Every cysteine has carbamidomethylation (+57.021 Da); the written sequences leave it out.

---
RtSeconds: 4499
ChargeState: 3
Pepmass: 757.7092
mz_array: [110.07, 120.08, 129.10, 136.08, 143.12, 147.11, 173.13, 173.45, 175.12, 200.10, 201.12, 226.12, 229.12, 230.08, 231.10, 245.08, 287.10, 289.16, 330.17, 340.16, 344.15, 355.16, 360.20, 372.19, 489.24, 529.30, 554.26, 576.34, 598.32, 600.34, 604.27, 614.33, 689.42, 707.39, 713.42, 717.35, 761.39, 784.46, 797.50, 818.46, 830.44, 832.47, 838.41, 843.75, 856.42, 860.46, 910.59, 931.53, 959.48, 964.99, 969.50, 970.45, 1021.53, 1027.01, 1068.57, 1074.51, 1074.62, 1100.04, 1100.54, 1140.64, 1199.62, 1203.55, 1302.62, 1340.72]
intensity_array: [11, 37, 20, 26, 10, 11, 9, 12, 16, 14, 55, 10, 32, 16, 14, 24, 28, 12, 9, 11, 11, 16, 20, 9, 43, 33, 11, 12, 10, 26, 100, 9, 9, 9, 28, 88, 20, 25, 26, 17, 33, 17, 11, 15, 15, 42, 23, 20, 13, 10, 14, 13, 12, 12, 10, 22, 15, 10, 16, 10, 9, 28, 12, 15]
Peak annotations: {"175.12": "y1 +R", "289.16": "y2 +N", "360.20": "y3 +A", "489.24": "y4 +E", "604.27": "y5 +D", "717.35": "y6 +L", "830.44": "y7 +L", "959.48": "y8 +E", "1074.51": "y9 +D", "1203.55": "y10 +E", "1302.62": "y11 +V", "1100.54": "y20++", "200.10": "b2 +AQ", "598.32": "b6", "856.42": "b9 +GNS", "969.50": "b10 +L", "1068.57": "b11 +V", "838.41": "b9-H2O", "344.15": "internal-VED", "372.19": "internal-IGNS"}
Top candidate: AQGLDIGNSLVEDELLDEANR
How sure: 0.99
Mods: none
Chemical formula: C94H155N27O38
Monoisotopic mass: 2270.1026 Da
Explained intensity: 38%
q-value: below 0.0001
Taxon: Sulfurospirillum multivorans
Order not shown by the fragments: G3-I6, G7-S9

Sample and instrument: Species in the dataset: Sulfurospirillum multivorans and Sulfurospirillum cavolei NBRC 109482. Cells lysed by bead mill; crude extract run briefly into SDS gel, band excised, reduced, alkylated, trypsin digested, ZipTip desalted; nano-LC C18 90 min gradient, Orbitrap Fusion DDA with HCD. Sample details: material: cells; extract: crude extract, short SDS gel cleanup. Proteins were proteolysed with trypsin. Fragmentation was carried out by HCD, with Orbitrap Fusion as the instrument.